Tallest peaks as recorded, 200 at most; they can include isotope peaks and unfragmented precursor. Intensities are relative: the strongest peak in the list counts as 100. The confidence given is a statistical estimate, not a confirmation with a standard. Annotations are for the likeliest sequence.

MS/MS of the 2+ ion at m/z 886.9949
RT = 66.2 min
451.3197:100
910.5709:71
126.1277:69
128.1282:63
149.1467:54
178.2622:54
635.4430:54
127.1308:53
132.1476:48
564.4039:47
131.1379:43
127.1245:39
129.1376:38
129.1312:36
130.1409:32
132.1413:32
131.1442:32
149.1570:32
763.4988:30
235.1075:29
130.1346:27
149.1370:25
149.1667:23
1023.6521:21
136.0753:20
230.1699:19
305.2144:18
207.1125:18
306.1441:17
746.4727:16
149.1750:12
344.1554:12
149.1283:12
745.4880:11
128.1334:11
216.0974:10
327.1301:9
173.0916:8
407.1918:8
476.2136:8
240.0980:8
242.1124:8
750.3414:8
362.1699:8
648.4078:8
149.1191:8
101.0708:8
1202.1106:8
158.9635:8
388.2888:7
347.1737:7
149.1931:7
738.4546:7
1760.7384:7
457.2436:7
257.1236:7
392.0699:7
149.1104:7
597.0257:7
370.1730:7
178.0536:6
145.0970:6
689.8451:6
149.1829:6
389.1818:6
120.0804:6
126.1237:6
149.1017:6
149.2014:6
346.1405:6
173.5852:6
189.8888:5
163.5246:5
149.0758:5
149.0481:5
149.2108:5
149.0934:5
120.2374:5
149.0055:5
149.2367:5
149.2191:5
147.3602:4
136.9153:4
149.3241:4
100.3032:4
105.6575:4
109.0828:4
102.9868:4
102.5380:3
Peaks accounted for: 451.3197 [y1], 564.4039 [y2], 635.4430 [y3], 763.4988 [y4], 910.5709 [y5], 1023.6521 [y6], 235.1075 [b2], 306.1441 [b3], 407.1918 [b4], 750.3414 [b7], 745.4880 [y4-H2O], 746.4727 [y4-NH3], 389.1818 [b4-H2O], 476.2136 [b5-H2O], 207.1125 [a2], 145.0970 [internal AT-CO], 173.0916 [internal AT], 216.0974 [internal SQ], 257.1236 [internal QQ], 344.1554 [internal SQQ], 347.1737 [internal FQA], 457.2436 [internal SQQI], 101.0708 [immonium Q], 120.0804 [immonium F], 136.0753 [immonium Y], 305.2144 [cleaved tag], 126.1237 [reporter], 126.1277 [reporter], 127.1245 [reporter], 127.1308 [reporter], 128.1282 [reporter], 128.1334 [reporter], 129.1312 [reporter], 129.1376 [reporter], 130.1346 [reporter], 130.1409 [reporter], 131.1379 [reporter], 131.1442 [reporter], 132.1413 [reporter], 132.1476 [reporter]
Suggested sequence: AYATSQQIFQAIK(tmtpro), probability 0.99
Modifications: a TMTpro tag on K13
Explained intensity: 70%
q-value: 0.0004
From protein: MICOS complex subunit Mic27 (Apool, Q78IK4)
Precursor neutral mass: 1771.975 Da

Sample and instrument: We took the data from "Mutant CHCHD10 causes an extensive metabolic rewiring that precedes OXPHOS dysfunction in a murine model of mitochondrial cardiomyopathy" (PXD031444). The sample material stems from Mus musculus. Enzyme: trypsin. Instrument used: Orbitrap Fusion Lumos. Fragmentation used: HCD.